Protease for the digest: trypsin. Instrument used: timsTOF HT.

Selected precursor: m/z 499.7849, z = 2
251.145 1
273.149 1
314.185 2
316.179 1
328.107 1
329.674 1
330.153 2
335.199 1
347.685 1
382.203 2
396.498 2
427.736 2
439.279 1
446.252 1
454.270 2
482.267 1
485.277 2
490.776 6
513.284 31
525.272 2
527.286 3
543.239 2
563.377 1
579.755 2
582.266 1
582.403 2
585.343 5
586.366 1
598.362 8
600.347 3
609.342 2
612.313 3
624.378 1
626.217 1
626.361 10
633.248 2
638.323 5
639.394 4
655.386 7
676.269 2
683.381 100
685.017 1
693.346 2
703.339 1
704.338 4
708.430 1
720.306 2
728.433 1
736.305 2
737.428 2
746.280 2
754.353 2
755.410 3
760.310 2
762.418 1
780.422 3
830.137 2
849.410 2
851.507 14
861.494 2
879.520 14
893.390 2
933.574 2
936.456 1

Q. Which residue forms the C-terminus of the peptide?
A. T, that is, threonine.

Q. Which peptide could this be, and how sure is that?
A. VREQLGPVT - 85%

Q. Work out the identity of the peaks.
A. b7-17^2 at 382.203; parent-18^2 at 490.776; b4 at 513.284; a5 at 598.362; b5-17 at 609.342; b5 at 626.361; a6 at 655.386; b6 at 683.381; b7-18 at 762.418; b7 at 780.422; a8 at 851.507; b8-18 at 861.494; b8 at 879.520

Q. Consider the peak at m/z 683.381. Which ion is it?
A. Ion: b6. m/z: 683.381. Corresponds to the first 6 residues (VREQLG), charge 1+.